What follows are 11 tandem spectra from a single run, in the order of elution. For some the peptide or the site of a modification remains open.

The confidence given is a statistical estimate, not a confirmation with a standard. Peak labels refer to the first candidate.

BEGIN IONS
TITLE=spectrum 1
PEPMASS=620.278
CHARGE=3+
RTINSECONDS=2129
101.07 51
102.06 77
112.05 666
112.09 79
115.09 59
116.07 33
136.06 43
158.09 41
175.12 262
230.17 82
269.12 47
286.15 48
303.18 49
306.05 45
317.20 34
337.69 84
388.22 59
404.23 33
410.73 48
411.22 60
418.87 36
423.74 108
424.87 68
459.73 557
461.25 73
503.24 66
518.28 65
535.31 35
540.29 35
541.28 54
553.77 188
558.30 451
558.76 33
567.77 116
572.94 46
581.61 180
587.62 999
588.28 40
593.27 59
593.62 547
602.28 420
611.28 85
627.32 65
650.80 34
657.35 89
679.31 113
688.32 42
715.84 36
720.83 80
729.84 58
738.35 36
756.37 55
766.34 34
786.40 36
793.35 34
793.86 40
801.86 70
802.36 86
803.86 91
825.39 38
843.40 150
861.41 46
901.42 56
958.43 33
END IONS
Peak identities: 175.12 is y1 +R; 303.18 is y2 +Q; 558.30 is y5 +PGT; 317.20 is b1 +[TMT6plex]-S; 404.23 is b2 +S; 518.28 is b4 +GG; 337.69 is b5++ +R; 459.73 is b7++ +ED; 503.24 is b8++ +S; 567.77 is b9++ +E; 158.09 is y1-NH3; 286.15 is y2-NH3; 540.29 is y5-H2O; 541.28 is y5-NH3; 627.32 is y6-H3PO4; 756.37 is y7-H3PO4; 843.40 is y8-H3PO4; 958.43 is y9-H3PO4; 657.35 is b5-NH3; 786.40 is b6-NH3; 901.42 is b7-NH3; 558.76 is b9-H2O++; 602.28 is b10-H3PO4++; 650.80 is b11-H3PO4++; 679.31 is b12-H3PO4++; 729.84 is b13-H3PO4++; 587.62 is precursor-H3PO4+++; 101.07 is immonium Q; 102.06 is immonium E; 112.09 is immonium R-NH3; 230.17 is tag ion
Putative peptide: [TMT6plex]-SSGGREDSES[Phospho]PGTQR
Match confidence: confident
Alternative assignments: n/a
Theoretical neutral mass: 1857.8057 Da | Bond coverage: 10 of 14 | From protein: Jupiter microtubule associated homolog 1 (Jpt1, P97825) | Location: 70-84 | Taxon: Mus musculus

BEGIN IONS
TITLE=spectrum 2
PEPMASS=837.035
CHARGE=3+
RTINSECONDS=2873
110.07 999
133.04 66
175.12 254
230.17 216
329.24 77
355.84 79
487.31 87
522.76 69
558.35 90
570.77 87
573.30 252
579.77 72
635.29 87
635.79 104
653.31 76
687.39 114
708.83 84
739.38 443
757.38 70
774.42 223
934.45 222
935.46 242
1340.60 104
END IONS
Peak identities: 175.12 is y1 +R; 573.30 is y5; 329.24 is b1 +[TMT6plex]-V; 487.31 is b3 +AS; 558.35 is b4 +A; 687.39 is b5 +E; 774.42 is b6 +S; 934.45 is b7 +C[Carbamidomethyl]; 579.77 is b9++ +HS; 739.38 is y7-H3PO4; 1340.60 is y12-H3PO4; 570.77 is b9-H2O++; 635.29 is b10-H2O++; 110.07 is immonium H; 133.04 is immonium C(cam); 230.17 is tag ion; 635.79 is b10-H2O++ 13C; 935.46 is b7 13C
Putative peptide: [TMT6plex]-VASAESC[Carbamidomethyl]HSEQQEPS[Phospho]PTAER
Match confidence: probable
Alternative assignments: n/a
Theoretical neutral mass: 2508.0791 Da | Bond coverage: 9 of 19 | From protein: Alpha- and gamma-adaptin-binding protein p34 (Aagab, Q8R2R3) | Location: 197-216 | Taxon: Mus musculus

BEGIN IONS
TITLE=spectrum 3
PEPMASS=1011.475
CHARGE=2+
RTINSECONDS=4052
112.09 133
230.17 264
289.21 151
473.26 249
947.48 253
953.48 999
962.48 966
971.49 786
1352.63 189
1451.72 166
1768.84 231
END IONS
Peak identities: 947.48 is y9; 1352.63 is y14; 1451.72 is y15 +V; 473.26 is b3-H3PO4; 289.21 is a1; 962.48 is precursor-H3PO4++; 112.09 is immonium R-NH3; 230.17 is tag ion
Putative peptide: [TMT6plex]-SSS[Phospho]VGSSSSYPISSAGPR
Match confidence: unlikely
Alternative assignments: [TMT6plex]-S[Phospho]SSVGSSSSYPISSAGPR, unlikely; [TMT6plex]-SS[Phospho]SVGSSSSYPISSAGPR, unlikely
Too few site-determining ions to place the modification firmly.

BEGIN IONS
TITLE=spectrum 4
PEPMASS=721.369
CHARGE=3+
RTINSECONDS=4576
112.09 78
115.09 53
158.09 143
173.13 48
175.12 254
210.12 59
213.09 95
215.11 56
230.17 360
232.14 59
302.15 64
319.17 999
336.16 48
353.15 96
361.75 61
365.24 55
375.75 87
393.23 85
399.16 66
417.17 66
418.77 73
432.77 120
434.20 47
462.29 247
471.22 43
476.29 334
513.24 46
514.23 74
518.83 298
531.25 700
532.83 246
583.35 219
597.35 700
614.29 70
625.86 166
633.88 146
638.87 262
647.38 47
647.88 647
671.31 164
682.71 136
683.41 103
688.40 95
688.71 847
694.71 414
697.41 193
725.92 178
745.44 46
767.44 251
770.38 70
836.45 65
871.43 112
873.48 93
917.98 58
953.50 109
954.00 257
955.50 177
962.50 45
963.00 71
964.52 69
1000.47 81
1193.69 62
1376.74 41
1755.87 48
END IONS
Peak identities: 175.12 is y1 +R; 232.14 is y2 +G; 319.17 is y3 +S; 434.20 is y4 +D; 531.25 is y5 +P; 393.23 is b1 +[TMT6plex]-Y; 375.75 is b2++ +K[TMT6plex]; 432.77 is b3++ +N; 476.29 is b4++ +S; 532.83 is b5++ +L; 1193.69 is b6 +E; 597.35 is b6++; 647.88 is b7++ +T; 697.41 is b8++ +V; 725.92 is b9++ +G; 158.09 is y1-NH3; 215.11 is y2-NH3; 302.15 is y3-NH3; 417.17 is y4-NH3; 513.24 is y5-H2O; 514.23 is y5-NH3; 614.29 is y6-H3PO4; 671.31 is y7-H3PO4; 336.16 is y7-H3PO4++; 770.38 is y8-H3PO4; 871.43 is y9-H3PO4; 1000.47 is y10-H3PO4; 836.45 is y14-H3PO4++; 638.87 is b7-H2O++; 688.40 is b8-H2O++; 767.44 is b10-H3PO4++; 873.48 is b12-H3PO4++; 365.24 is a1; 688.71 is precursor-H3PO4+++; 213.09 is internal PD; 112.09 is immonium R-NH3; 230.17 is tag ion
Putative peptide: [TMT6plex]-YK[TMT6plex]NSLETVGT[Phospho]PDSGR
Match confidence: confident
Alternative assignments: n/a
Theoretical neutral mass: 2161.0822 Da | Bond coverage: 14 of 14 | From protein: Synaptotagmin-7 (Syt7, Q9R0N7) | Location: 49-63 | Taxon: Mus musculus

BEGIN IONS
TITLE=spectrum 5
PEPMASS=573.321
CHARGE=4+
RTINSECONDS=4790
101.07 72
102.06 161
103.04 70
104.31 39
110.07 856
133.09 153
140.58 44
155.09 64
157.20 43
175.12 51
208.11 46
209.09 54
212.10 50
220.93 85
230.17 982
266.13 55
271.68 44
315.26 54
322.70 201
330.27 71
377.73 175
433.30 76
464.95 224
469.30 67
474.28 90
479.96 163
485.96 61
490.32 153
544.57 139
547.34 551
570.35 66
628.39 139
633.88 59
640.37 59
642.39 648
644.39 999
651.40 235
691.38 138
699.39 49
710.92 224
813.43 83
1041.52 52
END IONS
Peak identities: 433.30 is y2 +GK[TMT6plex]; 490.32 is y3 +G; 547.34 is y4 +G; 644.39 is y5 +P; 322.70 is y5++; 691.38 is b8++; 469.30 is b3-H3PO4; 570.35 is b4-H3PO4; 699.39 is b5-H3PO4; 813.43 is b6-H3PO4; 642.39 is b8-H3PO4++; 710.92 is b9-H3PO4++; 315.26 is a1; 212.10 is internal PGG; 266.13 is internal HQ; 101.07 is immonium Q; 102.06 is immonium E; 110.07 is immonium H; 230.17 is tag ion
Putative peptide: [TMT6plex]-IGS[Phospho]TENLK[TMT6plex]HQPGGGK[TMT6plex]
Match confidence: likely
Alternative assignments: [TMT6plex]-IGST[Phospho]ENLK[TMT6plex]HQPGGGK[TMT6plex], unlikely
Too few site-determining ions to place the modification firmly.
From protein: Microtubule-associated protein tau (Mapt, P10637) | Location: 552-566 | Taxon: Mus musculus

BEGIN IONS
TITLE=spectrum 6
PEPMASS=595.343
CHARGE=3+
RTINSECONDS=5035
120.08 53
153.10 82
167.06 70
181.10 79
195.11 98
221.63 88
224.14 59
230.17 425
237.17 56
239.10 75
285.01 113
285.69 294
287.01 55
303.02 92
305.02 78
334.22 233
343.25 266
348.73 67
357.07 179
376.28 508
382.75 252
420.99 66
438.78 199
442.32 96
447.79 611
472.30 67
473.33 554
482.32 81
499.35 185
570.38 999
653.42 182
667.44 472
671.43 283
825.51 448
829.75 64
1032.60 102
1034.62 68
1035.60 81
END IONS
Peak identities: 376.28 is y1 +K[TMT6plex]; 473.33 is y2 +P; 237.17 is y2++; 285.69 is y3++ +P; 667.44 is y4 +P; 334.22 is y4++; 382.75 is y5++ +P; 343.25 is b1 +[TMT6plex]-L; 442.32 is b2 +V; 499.35 is b3 +G; 570.38 is b4 +A; 671.43 is b5 +T; 653.42 is b5-H2O; 825.51 is b7-H3PO4; 195.11 is internal PP; 230.17 is tag ion
Putative peptide: [TMT6plex]-LVGATAT[Phospho]PPPPPK[TMT6plex]
Match confidence: confident
Alternative assignments: n/a
Theoretical neutral mass: 1783.0051 Da | Bond coverage: 10 of 12 | From protein: UAP56-interacting factor (Fyttd1, Q91Z49) | Location: 8-20 | Taxon: Mus musculus

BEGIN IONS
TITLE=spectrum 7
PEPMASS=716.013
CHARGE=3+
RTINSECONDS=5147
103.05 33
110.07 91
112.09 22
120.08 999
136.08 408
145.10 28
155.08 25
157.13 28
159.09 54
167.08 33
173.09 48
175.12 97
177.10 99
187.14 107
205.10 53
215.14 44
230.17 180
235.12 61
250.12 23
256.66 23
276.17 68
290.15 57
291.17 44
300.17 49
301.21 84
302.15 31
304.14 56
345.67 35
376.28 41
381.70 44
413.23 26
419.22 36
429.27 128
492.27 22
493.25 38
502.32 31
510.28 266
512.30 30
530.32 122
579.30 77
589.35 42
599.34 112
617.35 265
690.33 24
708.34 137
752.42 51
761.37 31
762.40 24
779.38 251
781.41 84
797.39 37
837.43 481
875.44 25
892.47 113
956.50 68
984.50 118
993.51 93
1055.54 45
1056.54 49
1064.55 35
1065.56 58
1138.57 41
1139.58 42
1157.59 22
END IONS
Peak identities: 175.12 is y1 +R; 276.17 is y2 +T; 413.23 is y3 +H; 510.28 is y4 +P; 301.21 is b1 +[TMT6plex]-A; 429.27 is b2 +Q; 530.32 is b3 +T; 617.35 is b4 +S; 837.43 is b6 +YG; 984.50 is b7 +F; 1055.54 is b8 +A; 492.27 is y4-H2O; 493.25 is y4-NH3; 579.30 is y5-H3PO4; 290.15 is y5-H3PO4++; 708.34 is y6-H3PO4; 779.38 is y7-H3PO4; 892.47 is y8-H3PO4; 993.51 is y9-H3PO4; 1064.55 is y10-H3PO4; 512.30 is b3-H2O; 599.34 is b4-H2O; 762.40 is b5-H2O; 1138.57 is b9-H2O; 502.32 is a3; 589.35 is a4; 956.50 is a7; 145.10 is internal AT-CO; 155.08 is internal AT-H2O; 173.09 is internal AT; 177.10 is internal GF-CO; 187.14 is internal TL-CO; 205.10 is internal GF; 215.14 is internal TL; 235.12 is internal PH; 110.07 is immonium H; 112.09 is immonium R-NH3; 120.08 is immonium F; 136.08 is immonium Y; 230.17 is tag ion; 1056.54 is b8 13C; 1139.58 is b9-H2O 13C
Putative peptide: [TMT6plex]-AQTSYGFATLAES[Phospho]PHTR
Match confidence: confident
Alternative assignments: n/a
Theoretical neutral mass: 2145.0095 Da | Bond coverage: 11 of 16 | From protein: C2 calcium-dependent domain-containing protein 4C (C2cd4c, Q5HZI2) | Location: 141-157 | Taxon: Mus musculus

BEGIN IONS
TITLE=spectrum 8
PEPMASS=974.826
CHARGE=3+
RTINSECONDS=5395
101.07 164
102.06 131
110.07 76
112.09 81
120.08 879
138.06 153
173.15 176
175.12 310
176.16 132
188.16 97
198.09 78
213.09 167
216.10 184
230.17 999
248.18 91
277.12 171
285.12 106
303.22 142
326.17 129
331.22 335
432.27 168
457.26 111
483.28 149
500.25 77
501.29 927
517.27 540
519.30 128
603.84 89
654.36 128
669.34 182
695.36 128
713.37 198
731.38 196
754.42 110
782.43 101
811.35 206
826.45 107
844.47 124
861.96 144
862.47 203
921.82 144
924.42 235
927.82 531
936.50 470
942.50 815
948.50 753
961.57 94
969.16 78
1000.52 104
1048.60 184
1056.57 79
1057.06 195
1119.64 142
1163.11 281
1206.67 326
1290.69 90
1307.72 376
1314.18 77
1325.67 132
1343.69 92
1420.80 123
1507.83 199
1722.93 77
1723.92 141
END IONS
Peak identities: 175.12 is y1 +R; 517.27 is y5; 961.57 is y7 +SK[TMT6plex]; 1048.60 is y8 +S; 1119.64 is y9 +A; 1206.67 is y10 +S; 603.84 is y10++; 1307.72 is y11 +T; 654.36 is y11++; 1420.80 is y12 +L; 1507.83 is y13 +S; 754.42 is y13++; 1722.93 is y15 +SQ; 861.96 is y15++; 1056.57 is y18++ +LFE; 331.22 is b1 +[TMT6plex]-T; 432.27 is b2 +T; 811.35 is b5 +S[Phospho]PD; 924.42 is b6 +L; 500.25 is y5-NH3; 1290.69 is y11-NH3; 501.29 is b3-H3PO4; 713.37 is b5-H3PO4; 826.45 is b6-H3PO4; 303.22 is a1; 969.16 is precursor-NH3+++; 198.09 is internal SQ-H2O; 213.09 is internal PD; 216.10 is internal SQ; 277.12 is internal FE; 326.17 is internal PDL; 101.07 is immonium Q; 102.06 is immonium E; 112.09 is immonium R-NH3; 120.08 is immonium F; 230.17 is tag ion; 862.47 is y15++ 13C; 1057.06 is y18++ 13C; 1723.92 is y15 13C
Putative peptide: [TMT6plex]-TTS[Phospho]PDLFESQSLTSASSK[TMT6plex]PSSAR
Match confidence: confident
Alternative assignments: n/a
Theoretical neutral mass: 2921.4425 Da | Bond coverage: 14 of 22 | From protein: Epsin-2 (Epn2, Q8CHU3) | Location: 441-463 | Taxon: Mus musculus

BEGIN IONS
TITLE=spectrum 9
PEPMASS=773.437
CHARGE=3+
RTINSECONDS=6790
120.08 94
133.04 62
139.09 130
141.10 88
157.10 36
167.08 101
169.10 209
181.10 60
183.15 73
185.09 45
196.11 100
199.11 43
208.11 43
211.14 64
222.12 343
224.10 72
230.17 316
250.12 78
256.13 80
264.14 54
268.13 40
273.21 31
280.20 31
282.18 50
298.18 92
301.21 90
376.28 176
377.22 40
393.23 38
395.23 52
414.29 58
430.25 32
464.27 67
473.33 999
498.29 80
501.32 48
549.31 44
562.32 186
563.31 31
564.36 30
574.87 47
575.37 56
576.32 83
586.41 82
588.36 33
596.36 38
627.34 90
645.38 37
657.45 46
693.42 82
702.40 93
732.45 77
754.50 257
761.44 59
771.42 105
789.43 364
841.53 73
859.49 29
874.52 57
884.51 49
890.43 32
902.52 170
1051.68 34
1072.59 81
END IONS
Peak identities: 376.28 is y1 +K[TMT6plex]; 473.33 is y2 +P; 586.41 is y3 +L; 657.45 is y4 +A; 754.50 is y5 +P; 841.53 is y6 +S; 1051.68 is y8 +PL; 574.87 is y9++ +P; 301.21 is b1 +[TMT6plex]-A; 414.29 is b2 +L; 501.32 is b3 +S; 588.36 is b4 +S; 645.38 is b5 +G; 702.40 is b6 +G; 789.43 is b7 +S; 902.52 is b8 +I; 771.42 is b7-H2O; 884.51 is b8-H2O; 1072.59 is b10-H3PO4; 273.21 is a1; 761.44 is a7; 874.52 is a8; 141.10 is internal PA-CO; 157.10 is internal SP-CO; 167.08 is internal SP-H2O; 169.10 is internal PA; 183.15 is internal PL-CO; 185.09 is internal SP; 211.14 is internal PL; 256.13 is internal SPA; 282.18 is internal PAL; 298.18 is internal PLS; 395.23 is internal PPLS; 230.17 is tag ion; 575.37 is y9++ 13C
Putative peptide: [TMT6plex]-ALSSGGSITS[Phospho]PPLSPALPK[TMT6plex]
Match confidence: probable
Alternative assignments: [TMT6plex]-ALSSGGSIT[Phospho]SPPLSPALPK[TMT6plex], unlikely
Too few site-determining ions to place the modification firmly.
Theoretical neutral mass: 2317.2700 Da | Bond coverage: 16 of 18 | From protein: GRB10-interacting GYF protein 2 (Gigyf2, Q6Y7W8) | Location: 17-35 | Taxon: Mus musculus

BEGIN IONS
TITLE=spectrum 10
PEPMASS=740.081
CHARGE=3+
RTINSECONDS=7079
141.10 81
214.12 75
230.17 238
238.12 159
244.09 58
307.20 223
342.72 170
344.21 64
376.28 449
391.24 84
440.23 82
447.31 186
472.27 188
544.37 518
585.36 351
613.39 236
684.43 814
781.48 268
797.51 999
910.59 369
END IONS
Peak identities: 376.28 is y1 +K[TMT6plex]; 447.31 is y2 +A; 544.37 is y3 +P; 440.23 is y6++ +PAS[Phospho]; 344.21 is b1 +[TMT6plex]-N; 472.27 is b2 +Q; 585.36 is b3 +L; 684.43 is b4 +V; 797.51 is b5 +L; 910.59 is b6 +I; 613.39 is y4-H3PO4; 307.20 is y4-H3PO4++; 342.72 is y5-H3PO4++; 781.48 is y6-H3PO4; 391.24 is y6-H3PO4++; 214.12 is internal VN; 244.09 is internal NE; 230.17 is tag ion
Putative peptide: [TMT6plex]-NQLVLIVNESPAS[Phospho]PAK[TMT6plex]
Match confidence: confident
Alternative assignments: n/a
Theoretical neutral mass: 2217.2176 Da | Bond coverage: 10 of 15

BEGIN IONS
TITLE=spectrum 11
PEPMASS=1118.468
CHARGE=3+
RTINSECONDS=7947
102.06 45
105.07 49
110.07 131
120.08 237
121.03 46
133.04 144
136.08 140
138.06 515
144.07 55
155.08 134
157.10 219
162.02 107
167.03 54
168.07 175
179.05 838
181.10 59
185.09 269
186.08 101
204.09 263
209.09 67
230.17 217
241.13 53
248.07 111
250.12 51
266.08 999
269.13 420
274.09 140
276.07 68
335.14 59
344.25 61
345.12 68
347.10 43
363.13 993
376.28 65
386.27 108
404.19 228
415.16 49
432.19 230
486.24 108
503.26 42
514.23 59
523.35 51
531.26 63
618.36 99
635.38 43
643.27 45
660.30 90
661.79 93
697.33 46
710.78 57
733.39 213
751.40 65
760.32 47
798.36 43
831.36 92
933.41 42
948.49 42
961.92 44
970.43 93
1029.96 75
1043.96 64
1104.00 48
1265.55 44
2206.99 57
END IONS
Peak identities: 179.05 is y1 +C[Carbamidomethyl]; 266.08 is y2 +S; 363.13 is y3 +P; 386.27 is b1 +[TMT6plex]-R; 831.36 is b4 +YS[Phospho]D; 710.78 is b9++; 760.32 is b10++ +V; 248.07 is y2-H2O; 345.12 is y3-H2O; 618.36 is b3-H3PO4; 733.39 is b4-H3PO4; 1265.55 is b8-H3PO4; 661.79 is b9-H3PO4++; 798.36 is b12-H3PO4++; 970.43 is b16-H3PO4++; 1043.96 is b17-H3PO4++; 155.08 is internal PG; 157.10 is internal GV; 185.09 is internal PS; 269.13 is internal PGN; 335.14 is internal GNY; 347.10 is internal C[Carbamidomethyl]EG; 432.19 is internal PGNY; 531.26 is internal PGNYV; 660.30 is internal PGNYVE; 102.06 is immonium E; 120.08 is immonium F; 133.04 is immonium C(cam); 136.08 is immonium Y; 230.17 is tag ion
Putative peptide: [TMT6plex]-RYS[Phospho]DGWC[Carbamidomethyl]EGVSSEGTGFFPGNYVEPSC[Carbamidomethyl]
Match confidence: probable
Alternative assignments: n/a
Theoretical neutral mass: 3352.3682 Da | Bond coverage: 7 of 26 | From protein: ABI gene family member 3 (Abi3, Q8BYZ1) | Location: 341-367 | Taxon: Mus musculus

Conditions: organism=Mus musculus. Phosphoproteomics of mouse models of neurodegeneration (CK-p25, 5XFAD, Tau P301S) in hippocampus and cortex, compared with wild-type or control mice. TMT-multiplexed peptides were enriched for phosphotyrosine, MAPK/CDK substrate motifs or global phosphopeptides. Conditions of this sample: method: TMT labelled, phosphopeptide enrichment, LC-MS/MS. The proteins were cleaved with trypsin. Fragmentation was carried out by HCD.